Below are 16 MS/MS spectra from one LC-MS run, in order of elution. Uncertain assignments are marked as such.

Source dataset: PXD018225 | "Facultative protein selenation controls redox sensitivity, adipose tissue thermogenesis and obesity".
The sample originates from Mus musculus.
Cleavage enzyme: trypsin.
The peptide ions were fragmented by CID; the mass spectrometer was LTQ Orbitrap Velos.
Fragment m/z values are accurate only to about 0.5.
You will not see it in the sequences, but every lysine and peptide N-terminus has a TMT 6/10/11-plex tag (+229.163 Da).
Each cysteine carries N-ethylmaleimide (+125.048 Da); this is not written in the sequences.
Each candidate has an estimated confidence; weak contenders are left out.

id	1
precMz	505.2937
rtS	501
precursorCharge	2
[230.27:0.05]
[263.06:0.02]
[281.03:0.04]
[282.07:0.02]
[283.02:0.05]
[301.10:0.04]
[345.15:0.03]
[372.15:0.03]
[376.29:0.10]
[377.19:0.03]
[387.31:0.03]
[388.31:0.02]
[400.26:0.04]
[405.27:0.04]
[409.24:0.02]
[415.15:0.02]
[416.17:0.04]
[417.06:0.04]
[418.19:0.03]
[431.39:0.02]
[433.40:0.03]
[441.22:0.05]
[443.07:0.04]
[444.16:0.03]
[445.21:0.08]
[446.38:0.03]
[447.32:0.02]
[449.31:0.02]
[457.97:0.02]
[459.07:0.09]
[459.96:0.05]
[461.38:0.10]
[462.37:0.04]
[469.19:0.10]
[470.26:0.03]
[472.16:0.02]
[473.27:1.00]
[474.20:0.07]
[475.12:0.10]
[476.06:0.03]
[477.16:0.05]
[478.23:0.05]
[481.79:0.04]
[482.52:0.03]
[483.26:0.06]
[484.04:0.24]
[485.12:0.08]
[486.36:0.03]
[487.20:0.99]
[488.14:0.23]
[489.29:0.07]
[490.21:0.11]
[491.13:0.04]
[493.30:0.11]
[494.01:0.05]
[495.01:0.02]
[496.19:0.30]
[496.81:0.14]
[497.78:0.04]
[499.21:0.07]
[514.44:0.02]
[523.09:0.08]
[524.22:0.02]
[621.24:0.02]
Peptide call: unidentified

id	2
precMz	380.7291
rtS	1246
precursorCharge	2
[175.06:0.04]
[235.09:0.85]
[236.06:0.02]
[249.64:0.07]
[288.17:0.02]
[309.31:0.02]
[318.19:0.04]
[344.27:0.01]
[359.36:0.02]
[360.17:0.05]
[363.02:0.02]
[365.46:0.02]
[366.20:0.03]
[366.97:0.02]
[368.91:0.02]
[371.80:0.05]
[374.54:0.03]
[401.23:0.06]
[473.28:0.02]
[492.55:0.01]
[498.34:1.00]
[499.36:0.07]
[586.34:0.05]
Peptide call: not identified

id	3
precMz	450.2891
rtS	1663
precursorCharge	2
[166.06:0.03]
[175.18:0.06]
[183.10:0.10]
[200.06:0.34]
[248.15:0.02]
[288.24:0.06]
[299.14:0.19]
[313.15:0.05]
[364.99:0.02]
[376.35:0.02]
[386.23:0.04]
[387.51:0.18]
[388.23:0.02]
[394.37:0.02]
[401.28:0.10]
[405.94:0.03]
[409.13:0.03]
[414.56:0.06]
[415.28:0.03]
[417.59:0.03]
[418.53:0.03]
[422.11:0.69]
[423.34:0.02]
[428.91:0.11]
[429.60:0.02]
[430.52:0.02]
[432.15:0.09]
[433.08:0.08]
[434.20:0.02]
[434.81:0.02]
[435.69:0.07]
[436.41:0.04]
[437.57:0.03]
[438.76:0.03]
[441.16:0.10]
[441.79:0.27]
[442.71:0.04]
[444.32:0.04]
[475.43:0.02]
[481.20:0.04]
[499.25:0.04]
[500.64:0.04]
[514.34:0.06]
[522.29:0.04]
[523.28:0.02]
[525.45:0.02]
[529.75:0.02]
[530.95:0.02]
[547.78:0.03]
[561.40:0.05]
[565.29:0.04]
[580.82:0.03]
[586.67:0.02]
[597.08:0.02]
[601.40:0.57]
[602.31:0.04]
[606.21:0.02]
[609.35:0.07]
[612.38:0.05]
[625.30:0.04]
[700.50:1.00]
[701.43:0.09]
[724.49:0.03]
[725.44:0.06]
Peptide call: no peptide assigned

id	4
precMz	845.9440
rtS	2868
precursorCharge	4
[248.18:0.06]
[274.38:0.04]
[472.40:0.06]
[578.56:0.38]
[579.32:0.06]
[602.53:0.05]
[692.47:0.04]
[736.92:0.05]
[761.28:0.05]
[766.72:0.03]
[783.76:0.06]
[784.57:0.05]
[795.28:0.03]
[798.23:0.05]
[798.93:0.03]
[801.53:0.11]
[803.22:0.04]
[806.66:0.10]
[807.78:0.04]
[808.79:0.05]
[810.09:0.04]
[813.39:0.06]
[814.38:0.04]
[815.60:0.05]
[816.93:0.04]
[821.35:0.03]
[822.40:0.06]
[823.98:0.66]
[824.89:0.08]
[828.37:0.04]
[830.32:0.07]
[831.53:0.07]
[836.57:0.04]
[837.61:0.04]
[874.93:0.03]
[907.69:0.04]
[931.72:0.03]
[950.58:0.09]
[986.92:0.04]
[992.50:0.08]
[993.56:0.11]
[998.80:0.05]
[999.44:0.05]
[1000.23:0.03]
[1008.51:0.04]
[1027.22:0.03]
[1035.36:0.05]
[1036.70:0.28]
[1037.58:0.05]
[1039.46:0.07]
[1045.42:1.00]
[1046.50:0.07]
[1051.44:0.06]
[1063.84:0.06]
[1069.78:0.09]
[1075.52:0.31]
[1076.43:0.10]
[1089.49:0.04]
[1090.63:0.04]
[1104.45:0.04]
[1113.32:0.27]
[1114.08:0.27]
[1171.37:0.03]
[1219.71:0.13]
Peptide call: unassigned

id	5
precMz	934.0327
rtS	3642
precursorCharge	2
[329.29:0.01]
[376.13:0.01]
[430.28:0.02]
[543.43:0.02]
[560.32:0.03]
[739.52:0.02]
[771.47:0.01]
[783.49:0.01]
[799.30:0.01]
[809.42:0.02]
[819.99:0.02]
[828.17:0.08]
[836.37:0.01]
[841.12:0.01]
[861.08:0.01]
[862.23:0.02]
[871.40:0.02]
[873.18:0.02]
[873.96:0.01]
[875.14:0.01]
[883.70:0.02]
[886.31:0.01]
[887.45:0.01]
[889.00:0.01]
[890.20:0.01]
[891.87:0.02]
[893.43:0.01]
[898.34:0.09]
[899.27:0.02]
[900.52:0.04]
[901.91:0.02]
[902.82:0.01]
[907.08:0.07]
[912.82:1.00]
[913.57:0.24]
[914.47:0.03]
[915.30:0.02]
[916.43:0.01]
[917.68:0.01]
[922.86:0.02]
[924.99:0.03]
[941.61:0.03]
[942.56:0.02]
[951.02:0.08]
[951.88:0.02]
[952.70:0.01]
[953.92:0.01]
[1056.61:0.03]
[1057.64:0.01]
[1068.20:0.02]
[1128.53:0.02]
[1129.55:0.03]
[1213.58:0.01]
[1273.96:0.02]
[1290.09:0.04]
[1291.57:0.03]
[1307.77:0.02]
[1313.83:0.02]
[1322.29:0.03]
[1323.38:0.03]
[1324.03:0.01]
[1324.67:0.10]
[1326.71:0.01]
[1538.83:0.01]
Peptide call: VTIPVPAGVEDGQTVR
Assignment confidence: moderate, 65%
Other candidates: something unlisted (very low, 35%)
Matched peaks: 543.43 (b3) | 560.32 (y5) | 924.99 (p-H2O 2+) | 1128.53 (y11) | 1324.67 (y13)

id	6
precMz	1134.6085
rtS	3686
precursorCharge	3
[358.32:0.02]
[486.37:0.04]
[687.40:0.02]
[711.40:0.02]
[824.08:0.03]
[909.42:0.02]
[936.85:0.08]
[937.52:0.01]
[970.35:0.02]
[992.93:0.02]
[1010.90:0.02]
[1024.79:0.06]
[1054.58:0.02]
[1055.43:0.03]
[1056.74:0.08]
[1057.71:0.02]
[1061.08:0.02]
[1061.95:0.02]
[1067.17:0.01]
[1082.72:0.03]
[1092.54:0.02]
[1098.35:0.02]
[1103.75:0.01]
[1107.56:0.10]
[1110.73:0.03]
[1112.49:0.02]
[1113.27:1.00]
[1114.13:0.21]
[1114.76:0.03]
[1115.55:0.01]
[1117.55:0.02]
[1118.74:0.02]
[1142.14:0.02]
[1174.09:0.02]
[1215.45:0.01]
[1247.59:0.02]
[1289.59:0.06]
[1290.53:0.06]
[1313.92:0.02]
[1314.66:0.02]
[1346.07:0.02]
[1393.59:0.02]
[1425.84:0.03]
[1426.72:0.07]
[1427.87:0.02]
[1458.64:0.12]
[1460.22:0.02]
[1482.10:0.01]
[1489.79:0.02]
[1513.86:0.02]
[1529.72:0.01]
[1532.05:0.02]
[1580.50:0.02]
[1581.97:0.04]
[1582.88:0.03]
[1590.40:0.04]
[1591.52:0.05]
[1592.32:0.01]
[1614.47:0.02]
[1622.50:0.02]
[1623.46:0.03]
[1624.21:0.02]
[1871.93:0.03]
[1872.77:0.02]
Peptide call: QQPQPFVQSM(ox)LPQKPHFGAVEETFR via the M+1 peak
Assignment confidence: high, 90%
Matched peaks: 358.32 (b1) | 486.37 (b2) | 711.40 (b4) | 824.08 (y12 2+) | 936.85 (y14 2+) | 1054.58 (b7) | 1055.43 (y9) | 1056.74 (b14 2+) | 1289.59 (y11) | 1346.07 (y21 2+) | 1458.64 (y23 2+) | 1871.93 (y14) | 1872.77 (y14 13C)

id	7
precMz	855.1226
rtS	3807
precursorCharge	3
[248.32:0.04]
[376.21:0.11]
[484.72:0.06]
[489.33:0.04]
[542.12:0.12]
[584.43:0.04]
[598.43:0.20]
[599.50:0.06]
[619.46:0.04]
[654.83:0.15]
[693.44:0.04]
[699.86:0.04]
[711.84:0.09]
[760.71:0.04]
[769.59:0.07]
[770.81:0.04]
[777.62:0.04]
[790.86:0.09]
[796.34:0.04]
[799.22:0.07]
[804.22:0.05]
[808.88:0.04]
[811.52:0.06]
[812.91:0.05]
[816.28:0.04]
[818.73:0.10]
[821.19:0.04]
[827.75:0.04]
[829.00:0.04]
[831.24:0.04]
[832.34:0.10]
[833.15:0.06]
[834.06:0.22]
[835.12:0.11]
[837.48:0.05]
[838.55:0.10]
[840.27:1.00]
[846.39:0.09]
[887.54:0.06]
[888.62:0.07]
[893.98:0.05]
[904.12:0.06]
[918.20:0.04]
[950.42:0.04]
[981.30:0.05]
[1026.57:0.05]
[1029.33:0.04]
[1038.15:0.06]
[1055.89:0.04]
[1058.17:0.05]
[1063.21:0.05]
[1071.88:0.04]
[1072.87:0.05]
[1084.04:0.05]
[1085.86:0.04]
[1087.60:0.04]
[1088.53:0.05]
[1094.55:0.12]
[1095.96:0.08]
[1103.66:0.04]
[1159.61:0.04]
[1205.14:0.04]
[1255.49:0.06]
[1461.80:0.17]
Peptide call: no peptide assigned

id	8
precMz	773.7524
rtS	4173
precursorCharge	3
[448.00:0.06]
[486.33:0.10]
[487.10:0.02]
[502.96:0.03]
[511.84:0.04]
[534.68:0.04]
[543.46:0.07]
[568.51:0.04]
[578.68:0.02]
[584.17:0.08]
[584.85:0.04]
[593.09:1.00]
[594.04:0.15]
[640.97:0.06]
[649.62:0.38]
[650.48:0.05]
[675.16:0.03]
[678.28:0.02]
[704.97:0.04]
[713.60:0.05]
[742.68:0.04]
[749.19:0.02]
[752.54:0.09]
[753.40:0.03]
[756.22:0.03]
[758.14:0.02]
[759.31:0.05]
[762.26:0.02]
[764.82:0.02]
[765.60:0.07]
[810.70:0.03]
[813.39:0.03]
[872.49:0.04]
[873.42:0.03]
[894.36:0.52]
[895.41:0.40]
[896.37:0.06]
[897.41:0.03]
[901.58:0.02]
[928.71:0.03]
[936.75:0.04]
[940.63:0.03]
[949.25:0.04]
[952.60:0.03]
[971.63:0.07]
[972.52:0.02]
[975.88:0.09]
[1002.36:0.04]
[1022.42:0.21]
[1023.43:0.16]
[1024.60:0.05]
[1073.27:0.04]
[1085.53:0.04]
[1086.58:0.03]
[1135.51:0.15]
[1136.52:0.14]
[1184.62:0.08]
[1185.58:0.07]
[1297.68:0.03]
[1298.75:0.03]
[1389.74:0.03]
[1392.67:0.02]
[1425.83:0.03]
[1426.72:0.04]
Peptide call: VLTGTGNVNVIQPDYAMAAR
Assignment confidence: high, 90%
Matched peaks: 486.33 (b8 2+) | 584.17 (b10-H2O 2+ or b10-NH3 2+) | 593.09 (b10 2+) | 649.62 (b11 2+) | 872.49 (b7) | 894.36 (y8) | 971.63 (b8) | 972.52 (b8 13C) | 1022.42 (y9) | 1023.43 (y9 13C) | 1085.53 (b9) | 1086.58 (b9 13C) | 1135.51 (y10) | 1184.62 (b10) | 1185.58 (b10 13C) | 1297.68 (b11) | 1425.83 (b12)

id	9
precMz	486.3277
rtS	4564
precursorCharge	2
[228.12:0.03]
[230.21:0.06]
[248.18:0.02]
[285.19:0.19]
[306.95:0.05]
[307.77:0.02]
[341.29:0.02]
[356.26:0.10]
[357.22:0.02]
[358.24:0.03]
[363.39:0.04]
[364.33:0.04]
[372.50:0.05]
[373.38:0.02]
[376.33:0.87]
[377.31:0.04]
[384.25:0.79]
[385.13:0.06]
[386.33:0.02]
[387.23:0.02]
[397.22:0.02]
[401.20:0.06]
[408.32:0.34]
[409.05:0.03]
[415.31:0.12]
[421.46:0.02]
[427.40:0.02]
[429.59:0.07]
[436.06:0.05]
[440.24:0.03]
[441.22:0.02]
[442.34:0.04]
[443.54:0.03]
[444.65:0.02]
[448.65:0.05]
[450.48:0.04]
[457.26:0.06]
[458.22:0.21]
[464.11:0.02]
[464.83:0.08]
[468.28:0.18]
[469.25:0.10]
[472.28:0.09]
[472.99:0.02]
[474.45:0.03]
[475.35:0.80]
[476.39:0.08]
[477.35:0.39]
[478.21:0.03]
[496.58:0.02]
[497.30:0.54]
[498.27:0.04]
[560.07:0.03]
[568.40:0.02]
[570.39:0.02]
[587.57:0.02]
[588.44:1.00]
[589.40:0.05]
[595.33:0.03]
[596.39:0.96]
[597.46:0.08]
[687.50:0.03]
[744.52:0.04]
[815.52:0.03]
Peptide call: no confident match

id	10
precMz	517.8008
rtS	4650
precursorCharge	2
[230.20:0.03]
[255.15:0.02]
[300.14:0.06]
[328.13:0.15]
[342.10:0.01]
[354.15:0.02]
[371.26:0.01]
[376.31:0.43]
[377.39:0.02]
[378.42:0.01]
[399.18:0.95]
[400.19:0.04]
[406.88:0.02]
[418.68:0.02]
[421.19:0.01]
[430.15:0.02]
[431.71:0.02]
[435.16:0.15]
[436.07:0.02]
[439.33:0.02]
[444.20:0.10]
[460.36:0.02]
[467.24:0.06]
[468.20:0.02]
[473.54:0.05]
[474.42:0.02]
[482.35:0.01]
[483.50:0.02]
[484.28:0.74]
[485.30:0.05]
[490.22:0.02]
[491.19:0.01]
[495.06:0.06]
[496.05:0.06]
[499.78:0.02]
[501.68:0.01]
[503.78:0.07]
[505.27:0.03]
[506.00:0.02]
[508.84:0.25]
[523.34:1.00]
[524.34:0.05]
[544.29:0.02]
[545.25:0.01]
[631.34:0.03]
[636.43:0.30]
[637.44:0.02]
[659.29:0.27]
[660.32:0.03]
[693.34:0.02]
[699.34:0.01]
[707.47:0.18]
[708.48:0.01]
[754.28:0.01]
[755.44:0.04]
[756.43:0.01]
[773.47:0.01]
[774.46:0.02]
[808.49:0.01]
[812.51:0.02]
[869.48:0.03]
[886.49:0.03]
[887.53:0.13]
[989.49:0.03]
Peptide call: unknown

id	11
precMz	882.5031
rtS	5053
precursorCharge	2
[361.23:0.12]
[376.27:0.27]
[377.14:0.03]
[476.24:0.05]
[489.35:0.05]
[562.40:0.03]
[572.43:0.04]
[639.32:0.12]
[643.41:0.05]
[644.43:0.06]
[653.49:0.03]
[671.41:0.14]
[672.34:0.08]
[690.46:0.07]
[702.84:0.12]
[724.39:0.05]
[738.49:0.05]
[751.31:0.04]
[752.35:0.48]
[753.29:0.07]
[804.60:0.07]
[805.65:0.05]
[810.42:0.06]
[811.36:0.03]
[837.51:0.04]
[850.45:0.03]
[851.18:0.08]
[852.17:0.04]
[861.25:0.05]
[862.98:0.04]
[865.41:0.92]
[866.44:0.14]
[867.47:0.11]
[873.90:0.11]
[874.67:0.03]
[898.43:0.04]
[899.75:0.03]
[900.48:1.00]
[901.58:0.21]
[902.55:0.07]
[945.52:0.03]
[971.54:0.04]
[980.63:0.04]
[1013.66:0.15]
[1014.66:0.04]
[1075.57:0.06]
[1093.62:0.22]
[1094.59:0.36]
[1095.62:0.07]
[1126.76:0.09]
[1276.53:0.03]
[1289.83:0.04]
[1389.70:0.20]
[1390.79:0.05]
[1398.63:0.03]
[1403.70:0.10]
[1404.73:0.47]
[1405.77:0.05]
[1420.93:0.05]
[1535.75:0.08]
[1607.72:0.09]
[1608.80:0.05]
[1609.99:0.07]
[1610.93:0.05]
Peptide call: MPGGVPWSAYLK
Assignment confidence: moderate, 80%
Other candidates: something unlisted (very low, 20%)
Matched peaks: 361.23 (b1) | 376.27 (y1) | 377.14 (y1 13C) | 489.35 (y2) | 572.43 (b4) | 643.41 (a5) | 653.49 (b5-H2O) | 671.41 (b5) | 702.84 (y11 2+) | 810.42 (y5) | 811.36 (y5 13C) | 1075.57 (y7-H2O) | 1093.62 (y7) | 1094.59 (b9-H2O) | 1095.62 (b9-H2O 13C) | 1403.70 (y11)

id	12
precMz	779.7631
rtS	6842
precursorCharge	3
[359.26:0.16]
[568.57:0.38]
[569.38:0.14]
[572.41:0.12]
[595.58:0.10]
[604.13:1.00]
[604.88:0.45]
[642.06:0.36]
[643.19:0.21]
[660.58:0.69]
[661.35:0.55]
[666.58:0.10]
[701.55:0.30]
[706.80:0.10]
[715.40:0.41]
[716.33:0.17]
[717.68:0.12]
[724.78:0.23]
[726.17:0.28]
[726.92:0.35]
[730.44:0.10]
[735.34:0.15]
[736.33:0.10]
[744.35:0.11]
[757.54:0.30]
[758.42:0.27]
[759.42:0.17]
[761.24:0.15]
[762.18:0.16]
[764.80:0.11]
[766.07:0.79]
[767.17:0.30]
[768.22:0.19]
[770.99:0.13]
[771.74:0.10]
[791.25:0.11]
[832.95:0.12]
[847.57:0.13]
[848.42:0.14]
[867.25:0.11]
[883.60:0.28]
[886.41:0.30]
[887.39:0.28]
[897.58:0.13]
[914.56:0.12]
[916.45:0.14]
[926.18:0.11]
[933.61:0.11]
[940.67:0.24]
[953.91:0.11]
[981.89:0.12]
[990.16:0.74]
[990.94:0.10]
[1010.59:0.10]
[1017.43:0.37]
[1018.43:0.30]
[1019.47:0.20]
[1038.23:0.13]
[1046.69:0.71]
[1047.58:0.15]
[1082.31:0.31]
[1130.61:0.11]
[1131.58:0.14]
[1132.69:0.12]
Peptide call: unknown

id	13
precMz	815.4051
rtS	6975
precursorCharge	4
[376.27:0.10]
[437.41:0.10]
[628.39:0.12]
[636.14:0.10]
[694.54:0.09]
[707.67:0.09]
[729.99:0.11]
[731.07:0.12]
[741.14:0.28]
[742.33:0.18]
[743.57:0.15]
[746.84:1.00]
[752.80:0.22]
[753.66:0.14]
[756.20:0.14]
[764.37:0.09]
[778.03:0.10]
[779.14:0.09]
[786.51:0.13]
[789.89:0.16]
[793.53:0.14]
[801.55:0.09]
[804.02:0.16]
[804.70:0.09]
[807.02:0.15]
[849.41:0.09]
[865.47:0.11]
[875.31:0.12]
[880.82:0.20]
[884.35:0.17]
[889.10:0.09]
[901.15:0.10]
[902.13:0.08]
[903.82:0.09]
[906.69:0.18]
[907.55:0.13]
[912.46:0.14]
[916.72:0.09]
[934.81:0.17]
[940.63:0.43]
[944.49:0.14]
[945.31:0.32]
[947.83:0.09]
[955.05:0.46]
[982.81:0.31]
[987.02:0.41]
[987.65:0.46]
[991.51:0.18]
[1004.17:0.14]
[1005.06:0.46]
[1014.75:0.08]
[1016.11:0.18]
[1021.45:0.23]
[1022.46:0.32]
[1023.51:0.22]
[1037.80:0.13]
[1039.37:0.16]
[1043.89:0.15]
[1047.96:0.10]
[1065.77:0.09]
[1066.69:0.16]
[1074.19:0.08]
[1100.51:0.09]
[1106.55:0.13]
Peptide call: none found

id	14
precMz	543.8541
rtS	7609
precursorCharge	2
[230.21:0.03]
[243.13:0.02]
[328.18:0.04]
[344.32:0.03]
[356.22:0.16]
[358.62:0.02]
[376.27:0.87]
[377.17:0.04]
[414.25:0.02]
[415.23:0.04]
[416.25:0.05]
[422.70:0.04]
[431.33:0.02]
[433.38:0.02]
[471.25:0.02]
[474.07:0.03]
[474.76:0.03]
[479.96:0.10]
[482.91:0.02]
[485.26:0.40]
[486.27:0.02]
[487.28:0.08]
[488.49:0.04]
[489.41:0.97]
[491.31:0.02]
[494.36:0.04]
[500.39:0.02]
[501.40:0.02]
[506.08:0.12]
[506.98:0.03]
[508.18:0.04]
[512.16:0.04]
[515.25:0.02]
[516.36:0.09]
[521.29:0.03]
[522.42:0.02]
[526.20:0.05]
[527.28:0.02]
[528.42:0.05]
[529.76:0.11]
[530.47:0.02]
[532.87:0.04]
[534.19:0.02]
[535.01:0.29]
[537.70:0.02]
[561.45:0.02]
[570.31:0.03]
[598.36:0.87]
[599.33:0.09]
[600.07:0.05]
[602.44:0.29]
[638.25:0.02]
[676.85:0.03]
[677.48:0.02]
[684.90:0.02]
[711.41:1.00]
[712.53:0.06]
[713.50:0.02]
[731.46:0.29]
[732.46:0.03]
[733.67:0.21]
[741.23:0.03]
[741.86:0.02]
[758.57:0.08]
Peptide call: no reliable match

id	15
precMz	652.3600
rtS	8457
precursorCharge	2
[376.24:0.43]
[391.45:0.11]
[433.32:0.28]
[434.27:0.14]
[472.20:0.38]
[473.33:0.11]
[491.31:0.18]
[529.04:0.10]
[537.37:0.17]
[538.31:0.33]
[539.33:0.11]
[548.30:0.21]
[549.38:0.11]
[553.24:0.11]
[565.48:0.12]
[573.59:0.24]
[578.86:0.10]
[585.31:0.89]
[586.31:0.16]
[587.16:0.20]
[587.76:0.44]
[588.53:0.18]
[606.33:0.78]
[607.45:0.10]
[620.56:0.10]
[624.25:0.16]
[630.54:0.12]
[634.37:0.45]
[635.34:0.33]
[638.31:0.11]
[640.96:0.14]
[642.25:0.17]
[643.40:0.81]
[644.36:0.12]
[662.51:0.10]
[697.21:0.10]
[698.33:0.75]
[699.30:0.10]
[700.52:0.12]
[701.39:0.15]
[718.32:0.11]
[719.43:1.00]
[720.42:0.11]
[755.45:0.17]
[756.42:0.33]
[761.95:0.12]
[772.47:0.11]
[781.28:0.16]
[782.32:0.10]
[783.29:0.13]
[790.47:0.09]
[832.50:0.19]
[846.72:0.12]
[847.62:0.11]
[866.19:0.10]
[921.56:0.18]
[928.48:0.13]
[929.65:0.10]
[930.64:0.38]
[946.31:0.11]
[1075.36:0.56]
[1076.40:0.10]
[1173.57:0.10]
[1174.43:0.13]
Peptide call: not identified

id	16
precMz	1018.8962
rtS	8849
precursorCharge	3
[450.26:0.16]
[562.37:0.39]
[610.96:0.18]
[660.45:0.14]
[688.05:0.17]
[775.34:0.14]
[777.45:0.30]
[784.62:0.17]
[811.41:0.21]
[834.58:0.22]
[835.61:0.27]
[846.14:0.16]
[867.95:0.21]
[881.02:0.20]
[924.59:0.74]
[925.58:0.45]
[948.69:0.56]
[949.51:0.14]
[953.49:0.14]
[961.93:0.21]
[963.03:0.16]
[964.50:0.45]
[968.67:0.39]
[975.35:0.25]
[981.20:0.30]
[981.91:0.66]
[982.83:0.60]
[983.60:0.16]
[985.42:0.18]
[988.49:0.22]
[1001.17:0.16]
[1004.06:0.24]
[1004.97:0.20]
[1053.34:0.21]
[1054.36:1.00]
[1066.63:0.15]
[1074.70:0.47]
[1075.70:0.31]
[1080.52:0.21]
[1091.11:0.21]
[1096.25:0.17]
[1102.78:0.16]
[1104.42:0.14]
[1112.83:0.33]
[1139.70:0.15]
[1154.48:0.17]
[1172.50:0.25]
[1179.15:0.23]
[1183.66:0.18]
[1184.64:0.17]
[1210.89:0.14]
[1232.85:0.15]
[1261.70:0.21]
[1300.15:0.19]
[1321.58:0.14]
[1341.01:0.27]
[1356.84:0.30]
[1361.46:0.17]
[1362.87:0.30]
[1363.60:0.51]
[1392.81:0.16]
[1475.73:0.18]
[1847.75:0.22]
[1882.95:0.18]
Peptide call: IPGSINIPLDEVGEALQMNPVDFK
Assignment confidence: moderate, 75%
Other candidates: something unlisted (very low, 25%)
Matched peaks: 811.41 (b6) | 834.58 (y5) | 867.95 (b15 2+) | 924.59 (b7 or b16 2+) | 948.69 (y6) | 949.51 (y6 13C) | 988.49 (b17 2+) | 1054.36 (b18 2+) | 1356.84 (y23 2+)